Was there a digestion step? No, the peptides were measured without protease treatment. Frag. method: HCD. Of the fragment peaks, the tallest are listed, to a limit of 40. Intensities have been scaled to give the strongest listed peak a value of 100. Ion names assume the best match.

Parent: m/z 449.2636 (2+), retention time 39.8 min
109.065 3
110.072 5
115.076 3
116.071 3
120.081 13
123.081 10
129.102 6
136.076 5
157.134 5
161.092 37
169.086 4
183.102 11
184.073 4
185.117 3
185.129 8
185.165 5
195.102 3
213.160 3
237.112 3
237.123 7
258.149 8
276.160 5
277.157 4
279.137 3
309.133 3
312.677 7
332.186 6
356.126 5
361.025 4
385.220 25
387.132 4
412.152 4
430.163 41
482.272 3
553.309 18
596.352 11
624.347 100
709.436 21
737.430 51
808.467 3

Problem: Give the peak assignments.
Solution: {"internal AL-CO": 157.134, "y2": 161.092, "internal AL": 185.129, "b5²⁺": 277.157, "b6²⁺": 312.677, "b3": 385.220, "b4": 482.272, "b5": 553.309, "a6": 596.352, "b6": 624.347, "a7": 709.436, "b7": 737.430, "b8": 808.467}

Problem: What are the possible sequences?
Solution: RLDPAALAA
Conf.: 99%

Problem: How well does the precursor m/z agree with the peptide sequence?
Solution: The computed m/z is 449.2613; the error is therefore +5.2 ppm.

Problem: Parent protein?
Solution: ProSAAS (Pcsk1n, Q9QXV0), residues 144 to 152.

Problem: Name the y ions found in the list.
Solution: y2.

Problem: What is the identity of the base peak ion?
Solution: That peak, m/z 624.347, is b6: the first 6 residues (RLDPAA), charge 1+.